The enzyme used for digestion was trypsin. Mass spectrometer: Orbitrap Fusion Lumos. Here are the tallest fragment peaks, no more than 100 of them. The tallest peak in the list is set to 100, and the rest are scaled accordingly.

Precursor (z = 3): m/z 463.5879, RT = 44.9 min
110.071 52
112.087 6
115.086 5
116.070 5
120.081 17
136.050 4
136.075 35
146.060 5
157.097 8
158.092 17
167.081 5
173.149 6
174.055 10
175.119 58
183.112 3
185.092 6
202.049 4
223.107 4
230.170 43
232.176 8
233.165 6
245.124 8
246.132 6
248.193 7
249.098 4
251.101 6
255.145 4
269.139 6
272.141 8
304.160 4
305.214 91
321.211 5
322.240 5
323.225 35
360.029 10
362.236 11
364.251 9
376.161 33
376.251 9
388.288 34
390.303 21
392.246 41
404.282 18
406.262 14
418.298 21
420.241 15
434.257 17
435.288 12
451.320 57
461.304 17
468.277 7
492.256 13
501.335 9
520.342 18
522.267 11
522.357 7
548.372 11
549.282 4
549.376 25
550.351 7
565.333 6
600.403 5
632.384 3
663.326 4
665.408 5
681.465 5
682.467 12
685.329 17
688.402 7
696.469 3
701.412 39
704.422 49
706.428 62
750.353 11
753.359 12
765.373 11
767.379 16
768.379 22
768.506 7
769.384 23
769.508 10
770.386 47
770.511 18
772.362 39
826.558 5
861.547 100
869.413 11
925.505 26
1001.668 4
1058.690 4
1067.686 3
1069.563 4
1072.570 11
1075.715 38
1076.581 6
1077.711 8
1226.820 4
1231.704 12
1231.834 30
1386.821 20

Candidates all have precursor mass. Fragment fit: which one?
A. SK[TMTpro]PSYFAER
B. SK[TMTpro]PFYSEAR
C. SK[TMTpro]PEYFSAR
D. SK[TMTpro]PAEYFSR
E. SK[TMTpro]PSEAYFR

Option A.

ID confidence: 0.99
Marked peaks: 175.12 y1; 304.16 y2; 522.27 y4; 685.33 y5; 772.36 y6; 869.41 y7; 520.34 b2; 704.42 b4; 158.09 y1-NH3; 112.09 immonium R-NH3; 120.08 immonium F; 136.08 immonium Y; 305.21 tag ion